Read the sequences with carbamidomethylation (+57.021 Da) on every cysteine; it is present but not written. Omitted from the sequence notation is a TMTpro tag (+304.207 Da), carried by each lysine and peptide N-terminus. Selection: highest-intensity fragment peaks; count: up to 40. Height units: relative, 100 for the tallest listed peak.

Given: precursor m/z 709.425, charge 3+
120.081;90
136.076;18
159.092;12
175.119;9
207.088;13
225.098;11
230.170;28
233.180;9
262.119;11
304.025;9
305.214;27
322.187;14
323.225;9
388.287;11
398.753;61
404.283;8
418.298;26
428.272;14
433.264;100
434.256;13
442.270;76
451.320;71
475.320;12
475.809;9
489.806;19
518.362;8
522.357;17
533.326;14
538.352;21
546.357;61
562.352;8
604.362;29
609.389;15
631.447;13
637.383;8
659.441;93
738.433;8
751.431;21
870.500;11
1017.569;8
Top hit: IGAIHSLIFGGFASK - 99%
PTMs: only the fixed ones | Chemical formula: C88[13C]14H162N20[15N]4O24 | Calculated mass: 2125.2545 Da | Intensity explained: 75% | Bonds covered: 11 of 14 | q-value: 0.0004 | From protein: Acyl-CoA synthetase short-chain family member 3, mitochondrial (Acss3, A0A0G2K047) | Taxon: Rattus norvegicus
Peak assignments:
y1: 451.320
y2: 538.352
y3: 609.389
y6: 870.500
y7: 1017.569
b1: 418.298
b2: 475.320
b3: 546.357
b4: 659.441
b5^2+: 398.753
b6^2+: 442.270
b6-H2O^2+: 433.264
b7-H2O^2+: 489.806
a3: 518.362
a4: 631.447
int. HS-H2O: 207.088
int. HS: 225.098
int. FGG: 262.119
int. AIH: 322.187
imm. F: 120.081
whole tag: 305.214
Probably mixed in: EVAFFNNFLTDAK, 3+, precursor 708.73. Ions: y2 522.357, b2 533.326, b3 604.362, y3 637.383, y4 738.433, b4 751.431

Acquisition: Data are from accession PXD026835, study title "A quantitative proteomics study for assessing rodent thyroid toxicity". The origin of the sample is Rattus norvegicus. Sample conditions: strain: Wistar (RjHan:WI), male; material: liver; fraction: 1. Digested with trypsin. Note that the data were acquired on Q Exactive HF with HCD fragmentation.